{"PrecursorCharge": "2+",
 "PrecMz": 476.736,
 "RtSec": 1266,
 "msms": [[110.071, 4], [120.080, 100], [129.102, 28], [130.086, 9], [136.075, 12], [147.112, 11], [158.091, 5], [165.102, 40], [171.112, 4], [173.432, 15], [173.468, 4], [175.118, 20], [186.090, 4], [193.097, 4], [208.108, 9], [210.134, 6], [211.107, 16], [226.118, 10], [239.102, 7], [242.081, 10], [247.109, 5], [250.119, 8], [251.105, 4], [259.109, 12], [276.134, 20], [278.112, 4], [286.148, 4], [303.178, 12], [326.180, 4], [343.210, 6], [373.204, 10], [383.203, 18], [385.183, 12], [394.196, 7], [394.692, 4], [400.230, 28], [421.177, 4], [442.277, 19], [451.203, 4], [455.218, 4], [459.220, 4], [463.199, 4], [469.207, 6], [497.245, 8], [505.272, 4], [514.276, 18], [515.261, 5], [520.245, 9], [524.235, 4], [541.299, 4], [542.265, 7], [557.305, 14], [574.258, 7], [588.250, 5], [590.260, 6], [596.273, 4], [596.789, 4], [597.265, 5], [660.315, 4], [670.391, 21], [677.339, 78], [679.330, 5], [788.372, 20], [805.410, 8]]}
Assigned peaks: 175.118: y1 +R; 303.178: y2 +Q; 400.230: y3 +P; 514.276: y4 +N; 677.339: y5 +Y; 276.134: b2 +FQ; 158.091: y1-NH3; 286.148: y2-NH3; 383.203: y3-NH3; 497.245: y4-NH3; 660.315: y5-NH3; 788.372: y6-NH3; 394.692: y6-NH3++; 259.109: b2-NH3; 226.118: PQ internal; 250.119: YN-CO internal; 278.112: YN internal; 120.080: F immonium; 136.075: Y immonium
Best match: FQYNPQR
Confidence: very strong
Other contenders: -
PTMs: none; Chemical formula: C43H61N13O12; Monoisotopic mass: 951.4563 Da; Intensity explained: 51%; Cleavages seen: 5 of 6; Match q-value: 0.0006; Neutral mass: 951.457 Da; Order not shown by the fragments: F1-Q2

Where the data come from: The sample was taken from Fusobacterium nucleatum subsp. nucleatum ATCC 23726. The sample: strain: ATCC 23726. Digestion protease: trypsin. MS instrument: Orbitrap Fusion | fragmentation: HCD.